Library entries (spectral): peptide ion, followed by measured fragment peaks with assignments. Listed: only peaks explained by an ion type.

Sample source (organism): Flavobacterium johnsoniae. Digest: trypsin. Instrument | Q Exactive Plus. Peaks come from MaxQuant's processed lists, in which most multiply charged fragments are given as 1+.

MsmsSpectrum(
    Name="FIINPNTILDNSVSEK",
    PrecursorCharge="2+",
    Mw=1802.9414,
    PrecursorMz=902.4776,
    mz=[129.10, 130.09, 147.11, 199.18, 200.14, 212.10, 227.17, 228.13, 233.16, 261.16, 276.16, 295.14, 313.15, 341.22, 356.23, 363.19, 374.24, 426.23, 462.25, 488.28, 549.29, 649.83, 650.32, 654.35, 663.33, 778.36, 891.44, 1004.52, 1105.57, 1219.63, 1299.65, 1316.67, 1430.71, 1526.78, 1543.79],
    ab=[3, 3, 3, 2, 3, 6, 2, 10, 48, 47, 1, 2, 7, 2, 2, 9, 7, 2, 3, 3, 3, 5, 8, 2, 12, 15, 31, 13, 12, 5, 5, 100, 10, 2, 4],
    ann=["y1-18", "y1-17", "y1", "int(II-28)", "int(IN-28)", "int(NP)", "int(II)", "int(IN)", "a2", "b2", "y2", "int(PNT-18)", "int(PNT)", "int(IIN)", "b3-18", "y3", "b3", "int(PNTI)", "y4", "b4", "y5", "y12-18^2", "y12-17^2", "int(PNTILD)", "y6", "y7", "y8", "y9", "y10", "y11", "y12-17", "y12", "y13", "y14-17", "y14"]
)
How sure: 99%

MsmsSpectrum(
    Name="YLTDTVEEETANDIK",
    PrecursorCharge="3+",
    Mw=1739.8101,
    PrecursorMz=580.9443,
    mz=[129.10, 130.09, 136.08, 147.11, 249.16, 260.20, 277.15, 301.11, 375.22, 402.16, 489.27, 493.23, 560.30, 661.35, 675.34, 693.34, 790.39, 1030.46, 1048.48],
    ab=[38, 16, 100, 52, 51, 30, 26, 11, 11, 16, 27, 13, 34, 73, 12, 11, 31, 13, 11],
    ann=["y1-18", "y1-17", "imm. Y", "y1", "a2", "y2", "b2", "int(AND)", "y3", "int(TAND)", "y4", "b4", "y5", "y6", "b6-18", "b6", "y7", "y9-18", "y9"]
)
How sure: 99%

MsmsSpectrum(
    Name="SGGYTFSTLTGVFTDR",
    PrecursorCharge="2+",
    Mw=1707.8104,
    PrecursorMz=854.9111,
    mz=[120.08, 136.08, 145.06, 175.12, 187.14, 202.08, 215.14, 249.12, 265.12, 337.15, 365.14, 391.20, 448.18, 466.19, 538.26, 595.25, 637.33, 663.84, 682.29, 694.35, 795.40, 908.48, 1009.53, 1096.56, 1243.63, 1344.67],
    ab=[7, 40, 5, 25, 18, 9, 16, 3, 4, 17, 4, 8, 10, 5, 27, 7, 4, 3, 4, 30, 40, 26, 47, 100, 69, 40],
    ann=["imm. F", "imm. Y", "b2", "y1", "int(TL-28)", "b3", "int(TL)", "int(TF)", "int(YT)", "a4", "b4", "y3", "b5-18", "b5", "y4", "b6-18", "y5", "y12-18^2", "b7-18", "y6", "y7", "y8", "y9", "y10", "y11", "y12"]
)
How sure: 99%

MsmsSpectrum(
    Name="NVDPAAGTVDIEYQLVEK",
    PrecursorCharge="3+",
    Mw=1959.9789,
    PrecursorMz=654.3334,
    mz=[136.08, 141.10, 147.11, 169.10, 183.11, 186.12, 201.12, 214.12, 229.12, 240.13, 243.13, 258.14, 276.16, 284.13, 329.15, 355.16, 375.22, 403.16, 405.22, 421.17, 488.31, 534.26, 568.27, 616.37, 625.30, 708.33, 726.35, 779.43, 808.40, 908.47, 940.44, 1021.55, 1136.58, 1235.66],
    ab=[56, 32, 25, 43, 11, 100, 32, 54, 14, 19, 16, 19, 34, 21, 21, 25, 35, 15, 17, 16, 33, 15, 21, 10, 20, 25, 27, 99, 12, 94, 30, 29, 92, 13],
    ann=["imm. Y", "int(PA-28)", "y1", "int(PA)", "int(TV-18)", "a2", "int(TV)", "b2", "int(DI)", "int(PAA)", "int(IE)", "y2-18", "y2", "int(DPA)", "b3", "int(DPAA)", "y3", "int(EYQ-18)", "int(YQL)", "int(EYQ)", "y4", "int(IEYQ)", "b6", "y5", "b7", "b8-18", "b8", "y6", "y15-17^2", "y7", "b10", "y8", "y9", "y10"]
)
How sure: 99%

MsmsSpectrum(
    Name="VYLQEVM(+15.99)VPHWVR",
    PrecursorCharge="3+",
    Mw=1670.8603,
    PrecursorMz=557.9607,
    mz=[136.08, 159.09, 175.12, 201.12, 229.12, 235.14, 242.15, 258.11, 263.14, 371.19, 520.28, 639.83, 640.32, 677.35, 694.38, 793.45, 876.49, 975.54, 1168.60],
    ab=[58, 6, 7, 4, 4, 60, 11, 6, 37, 7, 8, 14, 19, 4, 100, 15, 7, 7, 10],
    ann=["imm. Y", "imm. W", "y1", "int(EV-28)", "int(EV)", "a2", "int(LQ)", "int(QE)", "b2", "int(LQE)", "y8^2", "y10-18^2", "y10-17^2", "y5-17", "y5", "y6", "y7-64", "y8-64", "y9"]
)
How sure: 99%